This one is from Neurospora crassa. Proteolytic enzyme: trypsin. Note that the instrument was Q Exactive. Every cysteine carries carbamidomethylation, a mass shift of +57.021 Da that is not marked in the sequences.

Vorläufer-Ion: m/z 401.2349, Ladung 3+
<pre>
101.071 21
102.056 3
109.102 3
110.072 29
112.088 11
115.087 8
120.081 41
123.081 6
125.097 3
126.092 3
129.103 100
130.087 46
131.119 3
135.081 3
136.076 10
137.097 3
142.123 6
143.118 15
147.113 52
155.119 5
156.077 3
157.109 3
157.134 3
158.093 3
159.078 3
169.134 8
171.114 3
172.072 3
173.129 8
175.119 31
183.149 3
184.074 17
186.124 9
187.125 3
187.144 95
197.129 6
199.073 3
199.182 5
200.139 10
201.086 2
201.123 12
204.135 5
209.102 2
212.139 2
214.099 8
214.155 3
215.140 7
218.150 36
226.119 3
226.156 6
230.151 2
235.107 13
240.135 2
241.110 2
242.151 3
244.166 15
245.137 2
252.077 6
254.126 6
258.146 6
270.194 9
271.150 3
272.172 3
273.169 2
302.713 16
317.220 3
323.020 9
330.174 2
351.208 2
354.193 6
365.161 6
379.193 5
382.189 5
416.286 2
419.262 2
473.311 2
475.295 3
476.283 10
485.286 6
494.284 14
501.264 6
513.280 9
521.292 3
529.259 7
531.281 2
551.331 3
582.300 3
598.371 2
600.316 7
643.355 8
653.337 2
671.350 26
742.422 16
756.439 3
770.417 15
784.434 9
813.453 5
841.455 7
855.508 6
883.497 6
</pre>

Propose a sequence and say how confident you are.
TLNRLESAVAK (high)

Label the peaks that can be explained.
102.056 is Imm-E; 112.088 is Imm-R-NH3; 129.103 is y1-H2O; 130.087 is y1-NH3; 147.113 is y1; 187.144 is a2; 197.129 is b2-H2O; 200.139 is y2-H2O; 201.123 is y2-NH3; 215.140 is b2; 218.150 is y2; 240.135 is int SAV-H2O; 242.151 is int AVA; 258.146 is int SAV; 317.220 is y3; 475.295 is y5; 485.286 is b4; 494.284 is y9^2; 513.280 is int NRLE; 598.371 is b5; 855.508 is y8-H2O